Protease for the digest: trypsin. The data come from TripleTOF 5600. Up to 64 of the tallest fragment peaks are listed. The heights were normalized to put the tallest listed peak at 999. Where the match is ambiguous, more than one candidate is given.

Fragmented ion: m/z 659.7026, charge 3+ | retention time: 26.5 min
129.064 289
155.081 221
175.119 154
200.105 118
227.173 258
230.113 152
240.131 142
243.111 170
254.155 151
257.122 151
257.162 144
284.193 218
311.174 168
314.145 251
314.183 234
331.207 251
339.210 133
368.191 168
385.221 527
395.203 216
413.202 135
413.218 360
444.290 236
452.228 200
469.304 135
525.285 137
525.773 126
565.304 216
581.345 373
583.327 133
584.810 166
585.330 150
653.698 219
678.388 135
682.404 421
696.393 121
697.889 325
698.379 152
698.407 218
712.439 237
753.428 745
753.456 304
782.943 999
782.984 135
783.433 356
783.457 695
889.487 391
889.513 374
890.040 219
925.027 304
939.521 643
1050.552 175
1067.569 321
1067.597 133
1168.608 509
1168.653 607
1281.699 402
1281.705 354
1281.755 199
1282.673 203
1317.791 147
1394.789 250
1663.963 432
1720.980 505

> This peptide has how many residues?
20 residues in total.

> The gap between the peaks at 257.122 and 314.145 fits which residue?
Measured gap 57.023 versus residue mass 57.021: a match to glycine (G).

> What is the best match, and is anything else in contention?
1. AGAGGVGLILTQWATHLGVR - 0.99

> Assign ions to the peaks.
b2 at 129.064, y1 at 175.119, b3 at 200.105, int(LI) at 227.173, int(TQ) at 230.113, int(GAGG) at 243.111, b4 at 257.122, y2-NH3 at 257.162, int(GLI) at 284.193, b5 at 314.145, y3-NH3 at 314.183, y3 at 331.207, a6 at 385.221, b6-H2O at 395.203, b6 at 413.218, y4 at 444.290, b7-H2O at 452.228, y9-H2O(2+) at 525.285, y9-NH3(2+) at 525.773, b8-H2O at 565.304, y5 at 581.345, b8 at 583.327, y10(2+) at 584.810, parent-H2O(3+) at 653.698, b9-H2O at 678.388, y6 at 682.404, b9 at 696.393, y12(2+) at 697.889, y12(2+) isotope at 698.379, y7 at 753.428, y14(2+) at 782.943, y14(2+) isotope at 783.433, y14(2+) isotope at 783.457, y17(2+) at 889.513, y18(2+) at 925.027, y8 at 939.521, y9-NH3 at 1050.552, y9 at 1067.569, y10 at 1168.608, y11 at 1281.705, y12 at 1394.789, y15 at 1663.963, y16 at 1720.980

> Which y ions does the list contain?
y1, y3, y4, y5, y6, y7, y8, y9, y10, y11, y12, y14, y15, y16, y17 and y18.

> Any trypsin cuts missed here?
The peptide contains none.

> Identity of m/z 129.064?
m/z 129.064 is labelled b2, which refers to the first 2 residues (AG), charge 1+.